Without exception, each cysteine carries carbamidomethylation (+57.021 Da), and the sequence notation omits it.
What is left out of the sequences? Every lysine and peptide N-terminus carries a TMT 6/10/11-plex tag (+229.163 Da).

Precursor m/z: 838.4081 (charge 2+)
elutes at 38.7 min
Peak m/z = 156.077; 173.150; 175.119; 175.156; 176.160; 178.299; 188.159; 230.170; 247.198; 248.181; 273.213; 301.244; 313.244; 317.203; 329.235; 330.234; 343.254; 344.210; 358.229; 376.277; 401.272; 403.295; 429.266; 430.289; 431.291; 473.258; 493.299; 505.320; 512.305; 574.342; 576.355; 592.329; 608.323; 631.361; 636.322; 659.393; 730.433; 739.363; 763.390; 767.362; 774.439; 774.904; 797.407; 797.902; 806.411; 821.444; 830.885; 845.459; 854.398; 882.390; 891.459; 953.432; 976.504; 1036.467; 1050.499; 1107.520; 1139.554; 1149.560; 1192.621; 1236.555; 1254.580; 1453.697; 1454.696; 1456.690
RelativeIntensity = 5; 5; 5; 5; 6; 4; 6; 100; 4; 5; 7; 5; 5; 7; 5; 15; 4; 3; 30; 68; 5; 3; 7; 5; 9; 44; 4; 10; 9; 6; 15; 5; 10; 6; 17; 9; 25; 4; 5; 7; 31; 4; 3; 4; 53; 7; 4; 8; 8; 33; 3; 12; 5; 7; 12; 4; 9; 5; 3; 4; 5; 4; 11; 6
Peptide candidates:
  QDYMDAM(+15.99)AEK (near certain)
Monoisotopic mass: 1674.7999 Da
Mass error: +1.0 ppm
Intensity explained: 65%
Bond coverage: 9 of 9
Precursor neutral mass: 1674.802 Da
Order taken from the database: none
Matched peaks: 230.170 is tag ion; 330.234 is a1; 358.229 is b1; 376.277 is y1; 473.258 is b2; 505.320 is y2; 576.355 is y3; 608.323 is a3; 636.322 is b3; 659.393 is y4-CH4SO; 730.433 is y5-CH4SO; 739.363 is a4; 767.362 is b4; 806.411 is precursor-CH4SO^2+; 845.459 is y6-CH4SO; 854.398 is a5; 882.390 is b5; 953.432 is b6; 976.504 is y7-CH4SO; 1036.467 is b7-CH4SO

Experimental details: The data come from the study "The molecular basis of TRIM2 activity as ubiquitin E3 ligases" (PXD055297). Species in the dataset: Homo sapiens and Mus musculus. Conditions of this sample: method: TMT isobaric labelling, high pH reversed-phase fractionation, nanoLC-MS/MS DDA; fraction: fraction 10. Protein digestion was performed with trypsin. For these spectra the fragmentation method was HCD.